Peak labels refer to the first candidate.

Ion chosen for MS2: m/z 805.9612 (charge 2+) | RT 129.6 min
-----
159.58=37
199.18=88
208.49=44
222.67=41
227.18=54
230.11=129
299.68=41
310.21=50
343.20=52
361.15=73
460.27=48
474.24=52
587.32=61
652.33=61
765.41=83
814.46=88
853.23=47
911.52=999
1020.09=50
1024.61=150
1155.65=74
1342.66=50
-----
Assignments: 460.27 (y4) | 814.46 (y8) | 911.52 (y9 +P) | 1024.61 (y10 +L) | 1155.65 (y11 +M) | 227.18 (b2 +LL) | 587.32 (b5 +TQM) | 310.21 (b3-H2O) | 199.18 (a2) | 230.11 (TQ internal) | 343.20 (LTQ internal) | 361.15 (TQM internal) | 474.24 (LTQM internal)
Interpretation: LLTQMLPPSVAEALK
Probability correct: 90%
Other possibilities: nothing close
PTMs: none | Protein match: Retinal guanylyl cyclase 1 (GUCY2D, Q02846) | Position in protein: 852-866 | Protein's organism: Homo sapiens | Observed mass: 1609.908 Da

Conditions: The sample was taken from Homo sapiens. Sample conditions: material: retinal pigment epithelium, organelle-enriched fraction; clinical group: no AMD (Minnesota Grading System stage 1). The digestion used trypsin. Acquired on Orbitrap Fusion Lumos.